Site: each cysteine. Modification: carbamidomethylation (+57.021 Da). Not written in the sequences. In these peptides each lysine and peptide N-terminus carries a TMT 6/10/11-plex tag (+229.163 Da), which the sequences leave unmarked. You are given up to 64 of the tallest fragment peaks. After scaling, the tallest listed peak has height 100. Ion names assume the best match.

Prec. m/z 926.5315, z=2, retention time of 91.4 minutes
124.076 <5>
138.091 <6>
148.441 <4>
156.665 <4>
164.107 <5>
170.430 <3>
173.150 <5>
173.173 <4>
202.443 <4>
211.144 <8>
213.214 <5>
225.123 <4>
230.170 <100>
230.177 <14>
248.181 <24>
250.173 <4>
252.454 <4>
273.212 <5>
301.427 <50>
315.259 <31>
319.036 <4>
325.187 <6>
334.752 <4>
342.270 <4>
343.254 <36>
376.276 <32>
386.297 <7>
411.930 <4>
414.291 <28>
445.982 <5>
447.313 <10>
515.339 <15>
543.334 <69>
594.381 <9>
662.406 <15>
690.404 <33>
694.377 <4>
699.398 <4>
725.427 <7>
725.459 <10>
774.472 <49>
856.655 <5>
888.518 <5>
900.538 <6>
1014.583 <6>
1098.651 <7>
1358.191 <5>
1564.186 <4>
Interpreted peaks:
* 376.28 = y1
* 447.31 = y2
* 594.38 = y3
* 343.25 = b1
* 414.29 = b2
* 543.33 = b3
* 690.40 = b4
* 900.54 = b6
* 1014.58 = b7
* 774.47 = y5-CH4SO
* 888.52 = y6-CH4SO
* 1098.65 = y8-CH4SO
* 315.26 = a1
* 386.30 = a2
* 515.34 = a3
* 662.41 = a4
* 211.14 = int(PL)
* 325.19 = int(PLN)
* 230.17 = whole tag
Peptide matches:
- IAEFPLNPM(ox)FAK (prob. 0.99)
PTMs: oxidation on M9 | Chemical formula: C82[13C]8H140N16[15N]2O21S | Monoisotopic mass: 1851.0370 Da | Bond coverage: 9 of 11 | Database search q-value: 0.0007 | Organism: Mus musculus | Observed mass: 1851.048 Da | Order not fixed by the main ion series: P5-L6, P8-M9

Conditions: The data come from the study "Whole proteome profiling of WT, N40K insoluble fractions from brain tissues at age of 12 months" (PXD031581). The origin of the sample is Mus musculus. Recorded for this sample: run type: fraction series; material: hippocampus; time: 12 months of age; extract: RIPA-insoluble fraction (8 M urea, 2% SDS); tmt mix: wild type and N40K transgenic; fraction: 34. Proteins were cut into peptides with trypsin. Peptides were fragmented with HCD and the spectra were recorded on Q Exactive HF.